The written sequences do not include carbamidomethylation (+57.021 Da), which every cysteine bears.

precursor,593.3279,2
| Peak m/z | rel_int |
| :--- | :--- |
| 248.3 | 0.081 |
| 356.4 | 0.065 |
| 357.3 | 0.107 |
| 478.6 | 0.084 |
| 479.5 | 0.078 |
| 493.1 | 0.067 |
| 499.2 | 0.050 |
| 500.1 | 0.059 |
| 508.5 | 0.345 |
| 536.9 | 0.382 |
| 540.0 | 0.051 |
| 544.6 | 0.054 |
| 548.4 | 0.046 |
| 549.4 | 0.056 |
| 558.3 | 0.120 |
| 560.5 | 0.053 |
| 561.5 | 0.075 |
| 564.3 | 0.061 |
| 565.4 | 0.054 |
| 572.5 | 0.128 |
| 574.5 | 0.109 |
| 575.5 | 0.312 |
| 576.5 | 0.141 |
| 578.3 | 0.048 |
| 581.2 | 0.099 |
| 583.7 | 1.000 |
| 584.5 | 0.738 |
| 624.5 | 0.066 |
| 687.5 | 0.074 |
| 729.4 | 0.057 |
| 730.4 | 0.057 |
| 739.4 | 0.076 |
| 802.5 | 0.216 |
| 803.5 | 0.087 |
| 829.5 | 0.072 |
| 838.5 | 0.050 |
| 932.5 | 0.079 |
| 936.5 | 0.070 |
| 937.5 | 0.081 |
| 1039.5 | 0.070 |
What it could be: {"LGGGVDDSKPIK": "99%"}
Calculated mass: 1184.6401 Da
Interpreted peaks: y11 2+ (536.9), y10 2+ (508.5), y7 (802.5), y5 (572.5), y3 (357.3), y7 isotope (803.5), y6 (687.5), b9 (829.5), b11 (1039.5), a5 (356.4)

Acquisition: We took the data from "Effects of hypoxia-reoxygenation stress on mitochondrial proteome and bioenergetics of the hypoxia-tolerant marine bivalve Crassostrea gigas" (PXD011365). Source organism: Magallana gigas. Recorded for this sample: material: gill mitochondria; extract: phosphoprotein-enriched mitochondrial proteins. Digestion enzyme: trypsin. Fragmentation technique: CID. Low-resolution MS/MS; allow 0.5 m/z on fragment masses.